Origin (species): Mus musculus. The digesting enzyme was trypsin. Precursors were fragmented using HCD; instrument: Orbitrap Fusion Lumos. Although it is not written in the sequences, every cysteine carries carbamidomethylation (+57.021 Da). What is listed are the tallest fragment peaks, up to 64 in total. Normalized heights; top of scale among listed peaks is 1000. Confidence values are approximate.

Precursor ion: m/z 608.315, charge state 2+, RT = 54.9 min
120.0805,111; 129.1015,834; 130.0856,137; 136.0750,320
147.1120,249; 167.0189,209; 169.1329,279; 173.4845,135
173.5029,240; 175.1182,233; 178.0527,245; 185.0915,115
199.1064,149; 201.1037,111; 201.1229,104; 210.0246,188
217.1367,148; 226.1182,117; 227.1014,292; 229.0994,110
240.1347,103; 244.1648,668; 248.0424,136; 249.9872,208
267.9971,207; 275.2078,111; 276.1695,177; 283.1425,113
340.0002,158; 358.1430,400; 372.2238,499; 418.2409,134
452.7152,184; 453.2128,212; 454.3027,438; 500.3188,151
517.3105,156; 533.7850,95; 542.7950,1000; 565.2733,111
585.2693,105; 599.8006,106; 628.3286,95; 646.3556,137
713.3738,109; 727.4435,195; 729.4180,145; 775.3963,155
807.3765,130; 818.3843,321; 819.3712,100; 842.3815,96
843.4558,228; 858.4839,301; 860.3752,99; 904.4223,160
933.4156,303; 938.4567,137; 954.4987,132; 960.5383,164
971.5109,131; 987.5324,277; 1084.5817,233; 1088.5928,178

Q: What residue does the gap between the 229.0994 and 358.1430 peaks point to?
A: The gap comes to 129.0436. The residue that fits is glutamate (E), residue mass 129.0426.

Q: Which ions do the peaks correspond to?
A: 147.11 y1 | 372.22 y3 | 500.32 y4 | 727.44 y6 | 858.48 y7 | 987.53 y8 | 1084.58 y9 | 542.80 y9++ | 229.10 b2 | 358.14 b3 | 129.10 y1-H2O | 130.09 y1-NH3 | 533.79 y9-H2O++ | 201.10 a2 | 599.80 precursor-NH3++ | 585.27 internal PEMNI

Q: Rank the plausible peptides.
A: MPEMNIKPQK (confidence 0.99)

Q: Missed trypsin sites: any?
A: It has none.

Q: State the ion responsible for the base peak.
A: That peak, m/z 542.7950, is y9++: the last 9 residues (PEMNIKPQK), charge 2+.

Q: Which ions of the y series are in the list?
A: y1, y3, y4, y6, y7, y8 and y9.

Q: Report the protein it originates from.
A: AHNAK nucleoprotein (Ahnak, E9Q616), residues 1562 to 1571.